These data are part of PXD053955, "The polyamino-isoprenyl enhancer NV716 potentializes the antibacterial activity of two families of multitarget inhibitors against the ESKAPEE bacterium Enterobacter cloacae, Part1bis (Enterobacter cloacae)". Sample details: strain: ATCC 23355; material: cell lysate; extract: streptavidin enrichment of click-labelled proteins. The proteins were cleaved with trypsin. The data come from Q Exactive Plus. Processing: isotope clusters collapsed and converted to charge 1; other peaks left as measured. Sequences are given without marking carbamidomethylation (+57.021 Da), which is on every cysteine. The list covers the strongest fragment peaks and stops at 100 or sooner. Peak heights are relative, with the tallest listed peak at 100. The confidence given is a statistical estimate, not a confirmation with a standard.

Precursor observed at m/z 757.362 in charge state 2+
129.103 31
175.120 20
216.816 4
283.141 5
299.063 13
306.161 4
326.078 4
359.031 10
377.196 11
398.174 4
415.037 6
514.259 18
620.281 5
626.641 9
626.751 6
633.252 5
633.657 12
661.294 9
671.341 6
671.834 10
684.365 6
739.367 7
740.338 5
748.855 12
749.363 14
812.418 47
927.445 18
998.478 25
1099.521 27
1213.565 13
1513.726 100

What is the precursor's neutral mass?
M = (m/z − 1.00728) × 2 = 1512.709 Da.

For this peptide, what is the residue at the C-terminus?
Arginine [R].

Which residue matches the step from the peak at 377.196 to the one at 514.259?
Subtraction gives 137.063, which matches the residue mass of histidine (H) (137.059).

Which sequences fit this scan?
GDKNTADGAAVHAMR
Reliability: 0.99

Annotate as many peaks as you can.
175.12 -> y1, 283.14 -> b3-18, 306.16 -> y2, 377.20 -> y3, 398.17 -> b4-17, 514.26 -> y4, 661.29 -> b14-18^2, 671.34 -> y13^2, 684.37 -> y6, 748.86 -> precursor-17^2, 749.36 -> precursor-17^2 iso1, 812.42 -> y8, 927.45 -> y9, 998.48 -> y10, 1099.52 -> y11, 1213.57 -> y12

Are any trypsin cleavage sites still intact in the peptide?
Count: 1. Location: after K3.